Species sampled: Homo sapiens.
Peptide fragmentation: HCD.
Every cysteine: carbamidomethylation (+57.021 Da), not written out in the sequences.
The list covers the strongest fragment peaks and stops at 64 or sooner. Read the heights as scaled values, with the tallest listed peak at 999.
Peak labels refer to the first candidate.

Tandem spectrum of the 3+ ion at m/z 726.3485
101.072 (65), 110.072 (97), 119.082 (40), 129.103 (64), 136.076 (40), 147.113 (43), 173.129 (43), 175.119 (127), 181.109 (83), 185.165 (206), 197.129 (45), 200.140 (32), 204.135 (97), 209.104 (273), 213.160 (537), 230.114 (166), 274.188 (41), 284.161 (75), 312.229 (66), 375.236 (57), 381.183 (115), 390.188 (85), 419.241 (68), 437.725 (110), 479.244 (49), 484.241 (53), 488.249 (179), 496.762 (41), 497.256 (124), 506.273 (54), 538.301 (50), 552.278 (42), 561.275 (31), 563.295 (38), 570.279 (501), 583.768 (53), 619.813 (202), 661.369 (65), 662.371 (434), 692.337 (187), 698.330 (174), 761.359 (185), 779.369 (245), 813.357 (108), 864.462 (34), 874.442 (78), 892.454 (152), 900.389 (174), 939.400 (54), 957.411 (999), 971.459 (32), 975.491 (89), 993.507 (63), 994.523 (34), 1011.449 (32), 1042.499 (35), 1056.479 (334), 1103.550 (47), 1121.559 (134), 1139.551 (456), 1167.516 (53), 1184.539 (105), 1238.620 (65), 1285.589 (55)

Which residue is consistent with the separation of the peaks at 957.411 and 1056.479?
That is a gap of 99.068, so it matches valine (V) (residue mass 99.068).

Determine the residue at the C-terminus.
The residue is arginine (R).

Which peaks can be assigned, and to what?
y8 = 957.411, y9 = 1056.479, b2 = 209.104, b8 = 779.369, b7 = 692.337, b8-18 = 761.359, b10-18^2 = 488.249, y5 = 698.330, y7 = 900.389, internal TQ = 230.114, b9 = 892.454, b11 = 1121.559, y1 = 175.119, b10^2 = 497.256, b8-18^2 = 381.183, b9-18^2 = 437.725, y6 = 813.357, y10 = 1184.539, imm. H = 110.072, b10-18 = 975.491, b8^2 = 390.188, a2 = 181.109, b9-18 = 874.442, b4 = 419.241, imm. Q = 101.072, b10 = 993.507, y3 = 375.236, y11 = 1285.589, y8-18 = 939.400, b5 = 506.273, y10-18^2 = 583.768, internal PLSGE = 484.241, y10-17 = 1167.516, y4 = 538.301, b11-18 = 1103.550, b11-18^2 = 552.278, y2 = 274.188, imm. Y = 136.076, b6 = 563.295, a9 = 864.462

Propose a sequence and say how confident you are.
HAPLSGESLTQVGSDCYTVR
Assignment confidence: very strong, 99%

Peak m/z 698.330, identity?
The peak at m/z 698.330 belongs to y5, i.e. the last 5 residues (CYTVR), charge 1+.